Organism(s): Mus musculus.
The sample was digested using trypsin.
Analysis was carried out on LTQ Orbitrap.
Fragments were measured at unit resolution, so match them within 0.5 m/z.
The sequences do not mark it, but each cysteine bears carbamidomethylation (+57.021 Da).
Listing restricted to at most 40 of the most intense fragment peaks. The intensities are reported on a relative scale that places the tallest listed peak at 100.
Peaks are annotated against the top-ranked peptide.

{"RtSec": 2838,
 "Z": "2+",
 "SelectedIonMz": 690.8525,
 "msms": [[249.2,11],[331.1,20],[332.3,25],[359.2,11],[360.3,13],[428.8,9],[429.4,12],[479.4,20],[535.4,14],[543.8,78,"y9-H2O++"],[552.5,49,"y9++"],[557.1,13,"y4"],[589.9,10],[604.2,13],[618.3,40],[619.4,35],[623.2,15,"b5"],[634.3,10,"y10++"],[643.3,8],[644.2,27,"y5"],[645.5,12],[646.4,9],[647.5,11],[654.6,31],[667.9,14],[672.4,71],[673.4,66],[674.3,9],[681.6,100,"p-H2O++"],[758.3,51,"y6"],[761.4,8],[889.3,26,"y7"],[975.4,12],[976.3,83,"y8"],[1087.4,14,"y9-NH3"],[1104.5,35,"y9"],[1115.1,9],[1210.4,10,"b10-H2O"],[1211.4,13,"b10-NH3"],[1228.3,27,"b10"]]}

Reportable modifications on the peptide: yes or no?
Yes, it is modified: a heavy SILAC label on K11.

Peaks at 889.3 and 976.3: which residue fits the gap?
Difference 87.0, in line with serine (S) (residue mass 87.0).

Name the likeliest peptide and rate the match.
LYQSMNSQYLK(+6)
Confidence: 99%

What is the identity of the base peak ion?
What appears at m/z 681.6 is p-H2O++, namely the whole peptide after loss of water.

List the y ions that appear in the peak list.
y4, y5, y6, y7, y8, y9 and y10.

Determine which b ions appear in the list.
b5 and b10.